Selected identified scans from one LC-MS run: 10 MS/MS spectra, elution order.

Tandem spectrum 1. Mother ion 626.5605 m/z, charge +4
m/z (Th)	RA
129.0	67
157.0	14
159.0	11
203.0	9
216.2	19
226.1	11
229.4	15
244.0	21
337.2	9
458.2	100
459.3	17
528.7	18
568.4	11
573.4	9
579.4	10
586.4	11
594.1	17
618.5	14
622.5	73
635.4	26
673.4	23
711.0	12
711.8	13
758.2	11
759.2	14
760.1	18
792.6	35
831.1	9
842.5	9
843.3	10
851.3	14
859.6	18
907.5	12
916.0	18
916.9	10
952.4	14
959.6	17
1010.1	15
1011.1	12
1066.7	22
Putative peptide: KDQLDSVSGRMENGPSESKPVSR - very strong, 99%
Calculated monoisotopic mass: 2502.2133 Da
Order taken from the database: D2-Q3, S6-V7, S8-E12, N13-G14, P15-S16, P20-R23
Annotated peaks:
mz,ion
157.0,y1-H2O
216.2,a2
226.1,b2-H2O
244.0,b2 or y2-H2O
337.2,y6++
458.2,y4
459.3,y4 isotope
568.4,y5-H2O or b16+++
573.4,y16+++
579.4,y11++
586.4,y5
673.4,y6
759.2,b14++
792.6,y22+++
842.5,b16-H2O++
851.3,b16++
859.6,y16++
916.0,b17++
952.4,y18++
959.6,b18++
1010.1,y19++
1066.7,y20++

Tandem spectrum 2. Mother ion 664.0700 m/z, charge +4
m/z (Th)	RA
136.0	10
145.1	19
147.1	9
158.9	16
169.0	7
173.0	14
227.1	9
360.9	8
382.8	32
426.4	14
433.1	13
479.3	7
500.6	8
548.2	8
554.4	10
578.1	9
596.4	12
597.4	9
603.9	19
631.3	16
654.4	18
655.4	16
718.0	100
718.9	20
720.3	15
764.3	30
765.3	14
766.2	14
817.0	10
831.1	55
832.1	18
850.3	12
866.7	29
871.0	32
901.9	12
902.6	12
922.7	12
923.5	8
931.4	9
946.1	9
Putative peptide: TGEGHRREPADLDPEAASPAYSQAK - very strong, 99%
Calculated monoisotopic mass: 2652.2528 Da
Order taken from the database: T1-G2, E3-D11, L12-D13, P14-E15, P19-A20, S22-A24
Annotated peaks:
mz,ion
136.0,imm. Y
147.1,y1
158.9,b2
382.8,y7++
426.4,y8++
433.1,y4
554.4,b15+++
578.1,b16+++ or y5-H2O
596.4,y5
603.9,b11++
718.0,b13++
764.3,y7
765.3,y7 isotope
831.1,b15++
866.7,b16++
901.9,b17++
922.7,y9

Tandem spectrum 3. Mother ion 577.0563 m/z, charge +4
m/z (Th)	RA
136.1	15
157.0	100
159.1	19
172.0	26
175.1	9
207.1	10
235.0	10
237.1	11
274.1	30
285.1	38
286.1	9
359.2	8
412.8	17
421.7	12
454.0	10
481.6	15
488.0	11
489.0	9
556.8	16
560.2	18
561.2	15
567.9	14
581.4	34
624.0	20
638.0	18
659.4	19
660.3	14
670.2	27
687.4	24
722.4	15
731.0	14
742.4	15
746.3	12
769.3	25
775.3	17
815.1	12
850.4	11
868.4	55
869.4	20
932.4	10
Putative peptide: AYLQKHPEGHIVSVSVNGDVR - very strong, 99%
Calculated monoisotopic mass: 2304.1975 Da
Order taken from the database: A1-Y2, L3-E8, G9-H10, N17-D19
Annotated peaks:
mz,ion
136.1,imm. Y
157.0,y1-H2O
175.1,y1
207.1,a2
235.0,b2
274.1,y2
560.2,y5
581.4,b10++
638.0,b11++
659.4,y6
670.2,y13++
687.4,b12++
731.0,b13++
746.3,y7
815.1,b15-H2O++
932.4,y9

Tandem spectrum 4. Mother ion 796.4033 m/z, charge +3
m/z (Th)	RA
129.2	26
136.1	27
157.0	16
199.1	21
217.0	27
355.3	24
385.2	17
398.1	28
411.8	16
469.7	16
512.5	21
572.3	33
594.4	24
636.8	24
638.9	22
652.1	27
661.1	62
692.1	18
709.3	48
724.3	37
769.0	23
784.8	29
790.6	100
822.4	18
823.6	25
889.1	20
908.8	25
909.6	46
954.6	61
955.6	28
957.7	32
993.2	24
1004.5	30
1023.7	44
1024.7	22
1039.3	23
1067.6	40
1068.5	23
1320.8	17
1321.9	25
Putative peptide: SESVAHLQSQPSLNSIHSSPGPK - very strong, 99%
Calculated monoisotopic mass: 2386.1877 Da
Order taken from the database: S1-E2, S3-V4, Q8-Q10, P11-L13, P20-K23
Annotated peaks:
mz,ion
199.1,b2-H2O
217.0,b2
355.3,y7++
385.2,b4-H2O
398.1,y4
411.8,y8++
512.5,y10++ or y15+++
572.3,y6
638.9,y18+++
661.1,y13++
709.3,y7
724.3,b7
790.6,parent-H2O+++
822.4,y8
823.6,y16-H2O++
889.1,y17++
908.8,b17++
909.6,y9
957.7,y18++
993.2,y19++
1023.7,y10
1024.7,y10 isotope
1067.6,b10
1068.5,b10 isotope
1320.8,y13

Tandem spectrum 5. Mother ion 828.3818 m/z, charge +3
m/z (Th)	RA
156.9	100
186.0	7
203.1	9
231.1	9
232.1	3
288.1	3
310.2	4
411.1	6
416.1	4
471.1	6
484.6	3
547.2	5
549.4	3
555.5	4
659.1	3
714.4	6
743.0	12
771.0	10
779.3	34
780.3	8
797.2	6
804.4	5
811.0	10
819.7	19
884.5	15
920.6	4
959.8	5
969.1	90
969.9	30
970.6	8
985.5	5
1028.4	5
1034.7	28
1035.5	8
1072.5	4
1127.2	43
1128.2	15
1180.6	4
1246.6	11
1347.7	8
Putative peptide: TEGQMPSSSRLELSSSASSQEER - strong, 90%
Calculated monoisotopic mass: 2482.1242 Da
Order taken from the database: T1-E2, S7-E12, L13-R23
Annotated peaks:
mz,ion
156.9,y1-H2O
203.1,a2
231.1,b2
288.1,b3
547.2,b5
714.4,b7-NH3
920.6,y17++
969.1,y18++
1034.7,y19++
1127.2,y21++
1180.6,y11

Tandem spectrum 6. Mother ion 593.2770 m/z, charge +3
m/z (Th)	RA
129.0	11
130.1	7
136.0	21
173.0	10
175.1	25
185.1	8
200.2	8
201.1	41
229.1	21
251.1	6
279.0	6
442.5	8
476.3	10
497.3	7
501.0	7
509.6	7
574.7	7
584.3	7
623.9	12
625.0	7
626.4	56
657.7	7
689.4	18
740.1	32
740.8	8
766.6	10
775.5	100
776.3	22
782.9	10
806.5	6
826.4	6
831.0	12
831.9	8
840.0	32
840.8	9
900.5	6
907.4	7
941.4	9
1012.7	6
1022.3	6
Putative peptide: VEATMVEQREEWDR - very strong, 99%
Calculated monoisotopic mass: 1776.8101 Da
Order taken from the database: V6-E7, Q8-E11, W12-D13
Annotated peaks:
mz,ion
175.1,y1
201.1,a2
229.1,b2
476.3,y3
509.6,y7++
623.9,y9++
689.4,y10++
740.1,y11++
766.6,y12-H2O++
775.5,y12++
831.0,y13-H2O++
840.0,y13++

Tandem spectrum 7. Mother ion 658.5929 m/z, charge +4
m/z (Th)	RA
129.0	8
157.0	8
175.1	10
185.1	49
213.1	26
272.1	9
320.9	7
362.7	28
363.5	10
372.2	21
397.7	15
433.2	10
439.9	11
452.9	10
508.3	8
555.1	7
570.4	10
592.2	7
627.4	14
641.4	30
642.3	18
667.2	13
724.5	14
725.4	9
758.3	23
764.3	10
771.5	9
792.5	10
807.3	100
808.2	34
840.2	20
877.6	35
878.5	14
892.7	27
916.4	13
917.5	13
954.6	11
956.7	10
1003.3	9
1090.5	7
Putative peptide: IVFSDASKEAGPRPPGSGPGPGPTPGAK - strong, 90%
Calculated monoisotopic mass: 2630.3453 Da
Order taken from the database: I1-V2, S4-A6, E9-A10, G11-G18, P19-G20, P23-T24, P25-K28
Annotated peaks:
mz,ion
129.0,y1-H2O
185.1,a2
213.1,b2
362.7,y8++
372.2,y4
439.9,y10++
570.4,y6
627.4,y7
667.2,y22+++
724.5,y8
758.3,y25+++
764.3,y17++ or y9-NH3
792.5,y18++
807.3,y26+++
840.2,y27+++ or b17-H2O++
877.6,b18++
878.5,y10
892.7,y20++
954.6,b20++
956.7,y21++
1003.3,b21++

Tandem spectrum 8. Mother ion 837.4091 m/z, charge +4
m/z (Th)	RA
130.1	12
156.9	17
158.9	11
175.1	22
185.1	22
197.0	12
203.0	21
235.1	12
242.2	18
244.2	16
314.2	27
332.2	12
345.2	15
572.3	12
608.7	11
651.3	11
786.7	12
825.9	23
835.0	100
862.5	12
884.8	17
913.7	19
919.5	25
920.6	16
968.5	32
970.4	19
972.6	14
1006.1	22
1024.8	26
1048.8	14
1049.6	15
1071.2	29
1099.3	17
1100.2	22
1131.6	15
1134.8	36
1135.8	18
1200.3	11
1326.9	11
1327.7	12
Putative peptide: TTELYSPQLGTKDEDPHTSDLVGGLMTDGLR - strong, 90%
Calculated monoisotopic mass: 3345.6035 Da
Order taken from the database: Y5-S6, P7-D15, H17-D20, L21-V22, G24-D28, G29-L30
Annotated peaks:
mz,ion
175.1,y1
185.1,b2-H2O
203.0,b2
314.2,b3-H2O
332.2,b3
345.2,y3
786.7,y15++
825.9,y16-H2O++
835.0,y16++
862.5,y8
884.8,y25+++
919.5,y9
920.6,y9 isotope
968.5,y27+++
1131.6,y11
1326.9,y25++

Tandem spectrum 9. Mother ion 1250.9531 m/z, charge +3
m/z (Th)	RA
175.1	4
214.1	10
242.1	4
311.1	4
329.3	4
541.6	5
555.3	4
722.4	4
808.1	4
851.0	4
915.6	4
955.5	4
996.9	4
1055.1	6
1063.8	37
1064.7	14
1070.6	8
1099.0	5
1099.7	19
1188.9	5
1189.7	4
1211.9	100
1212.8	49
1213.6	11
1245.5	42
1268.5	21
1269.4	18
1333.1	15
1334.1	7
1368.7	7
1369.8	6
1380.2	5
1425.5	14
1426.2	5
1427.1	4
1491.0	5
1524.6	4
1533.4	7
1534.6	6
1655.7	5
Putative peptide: QISIDESENAELPQAPEAENSTEGEALRQILVNR - strong, 90%
Calculated monoisotopic mass: 3749.8344 Da
Order taken from the database: Q1-I2, D5-E6, S7-E8, P13-Q14, P16-N33
Annotated peaks:
mz,ion
175.1,y1
214.1,a2
242.1,b2
311.1,b3-H2O
329.3,b3
808.1,y22+++
1063.8,y19++
1070.6,b10-NH3
1099.0,y20++
1211.9,y22++ or y10
1268.5,y23++
1333.1,y24++
1368.7,y25++
1425.5,y26++
1533.4,y28++
1655.7,y30++

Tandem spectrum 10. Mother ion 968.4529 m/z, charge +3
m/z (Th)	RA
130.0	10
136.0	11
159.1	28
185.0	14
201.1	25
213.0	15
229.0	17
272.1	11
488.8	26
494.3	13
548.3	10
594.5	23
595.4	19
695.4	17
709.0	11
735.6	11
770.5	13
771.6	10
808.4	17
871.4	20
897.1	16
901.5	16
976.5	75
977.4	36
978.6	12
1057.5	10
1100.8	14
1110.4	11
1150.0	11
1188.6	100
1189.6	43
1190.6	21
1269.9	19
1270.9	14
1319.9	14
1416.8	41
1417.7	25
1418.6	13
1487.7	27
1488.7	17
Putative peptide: GPSRDWATWEDADPMPDPALFLYPR - strong, 90%
Calculated monoisotopic mass: 2902.3385 Da
Order taken from the database: G1-A7, E10-D13, P16-D17, P18-A19, L22-Y23, P24-R25
Annotated peaks:
mz,ion
136.0,imm. Y
159.1,imm. W
272.1,y2
488.8,y8++
548.3,y4
695.4,y5
709.0,y12++
770.5,b7
808.4,y6
871.4,b8
976.5,y8
977.4,y8 isotope
1057.5,b9
1188.6,y10
1189.6,y10 isotope
1319.9,y11
1416.8,y12
1417.7,y12 isotope
1487.7,b13
1488.7,b13 isotope

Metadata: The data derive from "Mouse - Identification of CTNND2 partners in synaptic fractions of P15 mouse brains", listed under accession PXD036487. The sample derives from Mus musculus. Recorded for this sample: strain: Swiss; material: brain synaptic membrane fraction; time: postnatal day 15. Enzyme: trypsin. Measured on Orbitrap Fusion (HCD). The fragment scans are low resolution (about ±0.5 m/z).